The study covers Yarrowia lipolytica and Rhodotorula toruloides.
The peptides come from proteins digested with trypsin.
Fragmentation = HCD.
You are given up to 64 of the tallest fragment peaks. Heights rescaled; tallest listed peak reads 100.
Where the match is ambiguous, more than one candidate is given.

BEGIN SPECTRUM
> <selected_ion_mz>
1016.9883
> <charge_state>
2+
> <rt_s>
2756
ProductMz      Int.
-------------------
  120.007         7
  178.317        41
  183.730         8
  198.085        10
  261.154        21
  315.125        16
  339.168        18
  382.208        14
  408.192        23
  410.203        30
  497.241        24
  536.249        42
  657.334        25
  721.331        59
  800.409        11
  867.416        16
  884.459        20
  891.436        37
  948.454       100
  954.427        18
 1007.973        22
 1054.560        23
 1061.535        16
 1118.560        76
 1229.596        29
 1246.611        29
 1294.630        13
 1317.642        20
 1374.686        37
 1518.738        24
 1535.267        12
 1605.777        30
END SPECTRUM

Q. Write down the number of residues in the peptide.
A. 24 residues in total.

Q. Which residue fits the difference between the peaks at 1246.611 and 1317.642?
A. Delta = 71.031; match: alanine (A) (residue mass 71.037).

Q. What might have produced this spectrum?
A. EGIGASGSGAQGLGGLGQGAM[Oxidation]GGK (high)

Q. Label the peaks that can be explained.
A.
ion	m/z
y3	261.154
b4-H2O	339.168
y4	408.192
b5-H2O	410.203
b6-H2O	497.241
y6	536.249
y8-CH4SO	657.334
y8	721.331
y21++	867.416
y11-CH4SO	884.459
y10	891.436
y11	948.454
b12-H2O	954.427
parent-H2O++	1007.973
y13-CH4SO	1054.560
y12	1061.535
y13	1118.560
y14-NH3	1229.596
y14	1246.611
b16-H2O	1294.630
y15	1317.642
y16	1374.686
y18	1518.738
y19	1605.777

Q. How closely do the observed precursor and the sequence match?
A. Theory gives m/z 1016.9895; the error is then -1.1 ppm.